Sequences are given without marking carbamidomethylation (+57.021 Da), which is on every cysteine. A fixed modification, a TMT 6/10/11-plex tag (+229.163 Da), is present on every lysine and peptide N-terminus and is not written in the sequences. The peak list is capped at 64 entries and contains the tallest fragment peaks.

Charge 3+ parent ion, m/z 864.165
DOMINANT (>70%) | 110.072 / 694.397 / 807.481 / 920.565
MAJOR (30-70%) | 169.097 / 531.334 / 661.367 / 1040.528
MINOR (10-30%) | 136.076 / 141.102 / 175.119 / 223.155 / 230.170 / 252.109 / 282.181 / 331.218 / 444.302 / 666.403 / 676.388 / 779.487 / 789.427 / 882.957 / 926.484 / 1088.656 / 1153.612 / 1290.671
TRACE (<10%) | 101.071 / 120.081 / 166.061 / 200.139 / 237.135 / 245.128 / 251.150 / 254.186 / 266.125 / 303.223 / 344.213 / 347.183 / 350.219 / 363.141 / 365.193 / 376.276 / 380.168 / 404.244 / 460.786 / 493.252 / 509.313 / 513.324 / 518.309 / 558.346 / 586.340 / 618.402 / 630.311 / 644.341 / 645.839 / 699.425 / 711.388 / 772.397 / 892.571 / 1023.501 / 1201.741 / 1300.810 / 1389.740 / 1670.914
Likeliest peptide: TLSYLLPAIVHINHQPFLER (very high)
Modified residues: only the fixed ones
Share of listed intensity explained: 90%
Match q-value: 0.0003
Neutral mass: 2589.473 Da
Peak assignments:
Q immonium 101.071
H immonium 110.072
F immonium 120.081
Y immonium 136.076
int. PA-CO 141.102
int. PA 169.097
y1 175.119
int. HI-CO 223.155
cleaved tag 230.170
int. VH 237.135
int. PF 245.128
int. HI 251.150
int. NH 252.109
int. HQ 266.125
int. LPA 282.181
a1 303.223
b1 331.218
int. IVH 350.219
int. HIN 365.193
int. NHQ 380.168
b2 444.302
int. INHQ 493.252
b3-H2O 513.324
int. PAIVH 518.309
b3 531.334
y5-NH3 644.341
y10^2 645.839
y5 661.367
a4 666.403
b4-H2O 676.388
b4 694.397
y6-NH3 772.397
a5 779.487
y6 789.427
b5 807.481
a6 892.571
b6 920.565
y7 926.484
y8-NH3 1023.501
y8 1040.528
b8 1088.656
y9 1153.612
b9 1201.741
y10 1290.671
b10 1300.810
y11 1389.740
y14 1670.914

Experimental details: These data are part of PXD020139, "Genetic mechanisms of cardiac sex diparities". The biological material was derived from Mus musculus. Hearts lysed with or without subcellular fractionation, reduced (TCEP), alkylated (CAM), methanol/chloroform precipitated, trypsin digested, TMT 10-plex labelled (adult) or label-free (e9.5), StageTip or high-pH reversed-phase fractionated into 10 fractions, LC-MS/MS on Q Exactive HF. Recorded for this sample: material: heart; mixed conditions: sexes and strains or genotypes in one TMT set; fraction: 3. Protein cleavage by trypsin. Instrument: Q Exactive HF (fragmentation by HCD).